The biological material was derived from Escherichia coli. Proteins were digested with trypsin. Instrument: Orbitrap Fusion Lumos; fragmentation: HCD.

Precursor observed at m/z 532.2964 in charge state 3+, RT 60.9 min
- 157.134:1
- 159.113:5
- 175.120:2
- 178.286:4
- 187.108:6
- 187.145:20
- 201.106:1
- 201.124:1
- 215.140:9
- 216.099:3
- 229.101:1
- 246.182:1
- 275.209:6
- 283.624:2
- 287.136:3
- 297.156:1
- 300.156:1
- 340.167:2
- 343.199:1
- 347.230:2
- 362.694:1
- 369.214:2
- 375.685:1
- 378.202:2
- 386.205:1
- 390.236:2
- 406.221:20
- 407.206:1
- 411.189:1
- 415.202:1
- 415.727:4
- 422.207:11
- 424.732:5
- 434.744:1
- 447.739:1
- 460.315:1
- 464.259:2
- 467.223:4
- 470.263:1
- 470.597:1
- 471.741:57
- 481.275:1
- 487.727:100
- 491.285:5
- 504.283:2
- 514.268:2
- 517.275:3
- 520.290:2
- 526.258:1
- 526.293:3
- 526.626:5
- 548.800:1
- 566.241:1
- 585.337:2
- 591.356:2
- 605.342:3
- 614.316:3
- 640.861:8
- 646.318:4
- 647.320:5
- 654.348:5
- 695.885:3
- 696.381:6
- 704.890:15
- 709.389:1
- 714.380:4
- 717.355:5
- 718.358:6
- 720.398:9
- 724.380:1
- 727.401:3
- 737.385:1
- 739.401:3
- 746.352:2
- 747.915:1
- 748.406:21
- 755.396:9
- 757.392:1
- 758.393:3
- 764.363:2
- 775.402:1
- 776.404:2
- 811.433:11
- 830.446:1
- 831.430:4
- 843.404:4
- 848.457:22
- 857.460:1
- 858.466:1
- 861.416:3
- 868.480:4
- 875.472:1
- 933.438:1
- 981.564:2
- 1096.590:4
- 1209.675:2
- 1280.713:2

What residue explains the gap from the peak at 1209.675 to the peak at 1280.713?
With a residue mass of 71.037, alanine (A) matches the gap of 71.038.

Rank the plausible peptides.
1. VSQALDILTYTN[Deamidated]KK [0.99]

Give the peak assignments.
ion	m/z
y2	275.21
y3	390.24
y4	491.29
y5	654.35
y6	755.40
y6++	378.20
y7	868.48
y7++	434.74
y8	981.56
y9	1096.59
y9++	548.80
y10	1209.68
y10++	605.34
y11	1280.71
y11++	640.86
y12++	704.89
y12+++	470.26
y13++	748.41
b2	187.11
b4	386.21
b6	614.32
b7	727.40
y6-H2O	737.39
y12-H2O++	695.89
y12-NH3++	696.38
y13-H2O++	739.40
b3-H2O	297.16
b5-H2O	481.28
b7-H2O	709.39
a2	159.11
parent-H2O+++	526.29
parent-NH3+++	526.63
int SQA	287.14
int ALD	300.16
y12+++ 13C	470.60